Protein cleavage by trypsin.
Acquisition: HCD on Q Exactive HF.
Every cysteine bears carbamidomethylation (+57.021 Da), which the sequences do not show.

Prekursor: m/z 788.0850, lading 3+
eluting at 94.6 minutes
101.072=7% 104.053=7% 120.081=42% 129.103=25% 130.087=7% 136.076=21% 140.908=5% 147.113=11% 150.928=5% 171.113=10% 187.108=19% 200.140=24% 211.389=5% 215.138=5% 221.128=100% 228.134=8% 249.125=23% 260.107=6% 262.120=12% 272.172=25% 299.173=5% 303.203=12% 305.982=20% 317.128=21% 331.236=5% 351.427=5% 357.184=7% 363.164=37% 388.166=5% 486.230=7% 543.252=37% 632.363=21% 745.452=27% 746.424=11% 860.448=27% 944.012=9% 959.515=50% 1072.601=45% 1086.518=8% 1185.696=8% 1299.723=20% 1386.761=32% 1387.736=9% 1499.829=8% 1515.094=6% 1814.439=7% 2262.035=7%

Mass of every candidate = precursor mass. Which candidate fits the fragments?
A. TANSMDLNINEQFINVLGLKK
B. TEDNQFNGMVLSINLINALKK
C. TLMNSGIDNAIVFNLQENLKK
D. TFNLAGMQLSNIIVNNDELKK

D, which is TFNLAGMQLSNIIVNNDELKK. b and y ions with a match: 1 for A, 1 for B, 2 for C and 12 for D.

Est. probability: 0.99
Interpreted peaks: 147.113 [y1+ +K] | 632.363 [y5+] | 860.448 [y7+ +NN] | 959.515 [y8+ +V] | 1072.601 [y9+ +I] | 1185.696 [y10+ +I] | 1299.723 [y11+ +N] | 1386.761 [y12+ +S] | 1499.829 [y13+ +L] | 944.012 [y17++] | 249.125 [b2+ +TF] | 363.164 [b3+ +N] | 129.103 [y1-H2O+] | 130.087 [y1-NH3+] | 221.128 [a2+] | 200.140 [internal NL-CO] | 228.134 [internal NL] | 260.107 [internal MQ] | 262.120 [internal FN] | 299.173 [internal NLA] | 317.128 [internal GMQ] | 388.166 [internal AGMQ] | 101.072 [immonium Q] | 104.053 [immonium M] | 120.081 [immonium F]